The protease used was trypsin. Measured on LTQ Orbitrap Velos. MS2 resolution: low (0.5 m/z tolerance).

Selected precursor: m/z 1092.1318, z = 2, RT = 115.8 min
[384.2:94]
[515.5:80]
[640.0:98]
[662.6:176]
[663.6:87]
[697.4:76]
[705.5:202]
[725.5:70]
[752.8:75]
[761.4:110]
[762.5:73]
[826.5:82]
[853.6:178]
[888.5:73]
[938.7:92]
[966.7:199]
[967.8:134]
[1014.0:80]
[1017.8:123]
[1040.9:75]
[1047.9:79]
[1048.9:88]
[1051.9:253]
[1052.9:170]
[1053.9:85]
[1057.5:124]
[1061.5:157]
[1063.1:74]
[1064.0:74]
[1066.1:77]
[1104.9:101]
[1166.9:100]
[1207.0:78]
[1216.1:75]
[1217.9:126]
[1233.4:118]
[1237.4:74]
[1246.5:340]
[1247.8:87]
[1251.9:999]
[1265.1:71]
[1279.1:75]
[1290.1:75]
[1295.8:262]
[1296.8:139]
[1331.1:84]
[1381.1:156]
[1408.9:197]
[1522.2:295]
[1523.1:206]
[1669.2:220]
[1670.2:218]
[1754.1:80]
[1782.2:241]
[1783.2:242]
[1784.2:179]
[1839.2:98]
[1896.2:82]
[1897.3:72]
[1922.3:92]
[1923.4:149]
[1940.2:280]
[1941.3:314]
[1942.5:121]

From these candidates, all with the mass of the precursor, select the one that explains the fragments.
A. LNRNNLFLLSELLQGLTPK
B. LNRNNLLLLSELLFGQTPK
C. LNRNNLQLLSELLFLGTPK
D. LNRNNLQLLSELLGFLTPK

Answer: C, LNRNNLQLLSELLFLGTPK. Match counts for b and y ions: 6 for A, 5 for B, 20 for C and 17 for D.

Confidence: very strong
What each peak is: 515.5 y5, 662.6 y6, 888.5 y8, 1017.8 y9, 1104.9 y10, 1217.9 y11, 1331.1 y12, 725.5 b6, 853.6 b7, 966.7 b8, 1166.9 b10, 1295.8 b11, 1408.9 b12, 1782.2 b15, 1839.2 b16, 1940.2 b17, 938.7 a8, 1754.1 a15, 663.6 y6+i, 967.8 b8+i, 1296.8 b11+i, 1783.2 b15+i, 1941.3 b17+i